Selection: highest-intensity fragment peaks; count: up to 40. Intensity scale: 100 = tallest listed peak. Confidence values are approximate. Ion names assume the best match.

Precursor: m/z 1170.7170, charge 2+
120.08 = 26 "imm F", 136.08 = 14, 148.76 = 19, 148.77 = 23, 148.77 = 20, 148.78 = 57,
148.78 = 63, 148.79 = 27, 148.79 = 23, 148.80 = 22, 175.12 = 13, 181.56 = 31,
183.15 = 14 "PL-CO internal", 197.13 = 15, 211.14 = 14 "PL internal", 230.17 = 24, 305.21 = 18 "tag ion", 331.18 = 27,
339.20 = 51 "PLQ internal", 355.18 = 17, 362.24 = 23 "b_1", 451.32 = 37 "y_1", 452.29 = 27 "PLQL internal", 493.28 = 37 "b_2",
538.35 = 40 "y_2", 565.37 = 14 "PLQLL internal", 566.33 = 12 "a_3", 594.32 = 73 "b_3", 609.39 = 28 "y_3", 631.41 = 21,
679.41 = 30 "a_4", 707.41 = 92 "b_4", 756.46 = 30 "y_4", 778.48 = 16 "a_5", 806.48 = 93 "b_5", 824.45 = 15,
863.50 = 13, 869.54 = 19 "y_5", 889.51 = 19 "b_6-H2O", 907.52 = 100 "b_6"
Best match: [+304.2071]-GMTLVTPLQLLLFASK[+304.2071]
Chance of being right: 0.99
Modifications: a TMTpro tag on the N-terminus and a TMTpro tag on K16
Error: +2.0 ppm
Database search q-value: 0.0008
Source protein: ATP-dependent RNA helicase A (DHX9, Q08211)
Protein positions: 1058-1073
Organism: Homo sapiens
Residues whose order the peaks leave open: P7-L11

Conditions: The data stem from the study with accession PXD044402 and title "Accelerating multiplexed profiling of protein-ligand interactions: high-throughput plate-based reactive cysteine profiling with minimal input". Species: Homo sapiens. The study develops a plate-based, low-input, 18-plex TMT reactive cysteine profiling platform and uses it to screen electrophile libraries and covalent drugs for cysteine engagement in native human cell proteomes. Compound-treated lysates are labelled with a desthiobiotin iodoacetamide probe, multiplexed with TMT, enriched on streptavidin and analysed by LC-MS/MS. The sample: strain: HEK293T; material: cell lysate; extract: DBIA-labelled cysteine peptides, streptavidin enrichment. Enzyme: trypsin. Which instrument and fragmentation? Orbitrap Eclipse and HCD.